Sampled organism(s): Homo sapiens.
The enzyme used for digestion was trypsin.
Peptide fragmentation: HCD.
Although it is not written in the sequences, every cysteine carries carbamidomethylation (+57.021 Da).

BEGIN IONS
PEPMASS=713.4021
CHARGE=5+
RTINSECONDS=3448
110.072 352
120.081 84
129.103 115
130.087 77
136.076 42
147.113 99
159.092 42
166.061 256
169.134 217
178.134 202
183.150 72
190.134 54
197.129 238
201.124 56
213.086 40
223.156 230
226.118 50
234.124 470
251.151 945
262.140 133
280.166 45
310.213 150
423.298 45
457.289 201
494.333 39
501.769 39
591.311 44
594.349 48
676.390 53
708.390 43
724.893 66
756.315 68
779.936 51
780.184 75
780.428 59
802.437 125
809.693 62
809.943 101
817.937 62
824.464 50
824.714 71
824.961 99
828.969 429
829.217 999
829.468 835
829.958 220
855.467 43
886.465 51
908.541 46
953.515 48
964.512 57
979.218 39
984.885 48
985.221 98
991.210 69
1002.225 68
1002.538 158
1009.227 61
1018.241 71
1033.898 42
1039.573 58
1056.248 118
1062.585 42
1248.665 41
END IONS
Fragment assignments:
m/z 147.11: y1
m/z 262.14: y2
m/z 802.44: y22^3
m/z 1039.57: y29^3
m/z 251.15: b2
m/z 129.10: y1-H2O
m/z 130.09: y1-NH3
m/z 829.47: y8-NH3
m/z 223.16: a2
m/z 310.21: int. PVI
m/z 423.30: int. PVIL
m/z 494.33: int. PVILA
m/z 110.07: immonium H
m/z 136.08: immonium Y
Ranked matches:
  LHPVILASIVDSYERRNEGAARVIGTLLGTVDK	low, 60%
Precursor neutral mass: 3561.974 Da